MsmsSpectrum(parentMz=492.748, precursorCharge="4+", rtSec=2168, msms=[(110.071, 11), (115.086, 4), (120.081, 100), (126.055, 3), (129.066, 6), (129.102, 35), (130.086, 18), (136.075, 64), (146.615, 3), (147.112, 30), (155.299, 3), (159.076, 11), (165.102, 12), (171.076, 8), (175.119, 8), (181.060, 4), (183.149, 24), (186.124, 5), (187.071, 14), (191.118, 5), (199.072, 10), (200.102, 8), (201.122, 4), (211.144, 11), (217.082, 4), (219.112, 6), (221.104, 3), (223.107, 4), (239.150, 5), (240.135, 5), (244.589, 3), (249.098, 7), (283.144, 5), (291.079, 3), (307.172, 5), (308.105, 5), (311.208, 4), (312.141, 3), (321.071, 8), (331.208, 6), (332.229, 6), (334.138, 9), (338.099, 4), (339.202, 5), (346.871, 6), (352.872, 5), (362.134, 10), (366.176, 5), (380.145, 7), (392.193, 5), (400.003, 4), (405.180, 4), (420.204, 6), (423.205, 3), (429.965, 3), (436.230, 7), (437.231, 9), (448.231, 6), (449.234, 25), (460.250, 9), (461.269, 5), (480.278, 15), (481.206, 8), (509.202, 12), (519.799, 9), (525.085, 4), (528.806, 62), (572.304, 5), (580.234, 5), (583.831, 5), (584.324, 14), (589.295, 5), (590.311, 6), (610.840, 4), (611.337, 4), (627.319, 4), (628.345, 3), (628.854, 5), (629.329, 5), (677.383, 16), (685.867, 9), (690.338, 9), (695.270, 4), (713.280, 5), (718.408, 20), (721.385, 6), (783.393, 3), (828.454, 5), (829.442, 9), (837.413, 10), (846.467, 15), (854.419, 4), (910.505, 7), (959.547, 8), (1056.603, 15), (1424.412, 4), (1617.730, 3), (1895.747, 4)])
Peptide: ESYFADAQPLQKEEGKK (99%)
Mods: none | Intensity explained: 65% | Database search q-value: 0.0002 | Protein: Cupin type-1 domain-containing protein (GLYMA_10G246500, A0A0R0HYM3) | Protein positions: 575-591 | Residues whose order the peaks leave open: E1-S2, A7-Q8, G15-K16
Peak annotations: immonium F 120.08, y1-H2O+ 129.10, y1-NH3+ 130.09, immonium Y 136.08, y1+ 147.11, int(AD-CO) 159.08, int(PL-CO) 183.15, int(GK) 186.12, int(AD) 187.07, int(FA-CO) 191.12, b2-H2O+ 199.07, int(AQ) 200.10, int(PL) 211.14, b2+ 217.08, int(FA) 219.11, y3+ 332.23, int(FAD) 334.14, int(QPL) 339.20, y9+++ 352.87, b3-H2O+ 362.13, b3+ 380.15, int(FADA) 405.18, y4+ 461.27, y8++ 480.28, b4-H2O+ 509.20, y9-H2O++ 519.80, y9++ 528.81, y5-H2O+ 572.30, b5-H2O+ 580.23, y10-H2O++ 583.83, y10-NH3++ 584.32, y5+ 590.31, y12++ 685.87, b6-H2O+ 695.27, b6+ 713.28, y6+ 718.41, y13++ 721.39, y7-H2O+ 828.45, y7-NH3+ 829.44, y7+ 846.47, y8+ 959.55, y9+ 1056.60

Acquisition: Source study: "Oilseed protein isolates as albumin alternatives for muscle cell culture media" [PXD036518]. Conditions of this sample: organism: Glycine max; material: soybean protein isolate; extract: alkaline extraction, acid precipitation, soluble at pH 7.2, ultrafiltration 3 kDa. Peptides were generated by digestion with trypsin. Fragmentation by HCD; spectra measured on Orbitrap Exploris 480.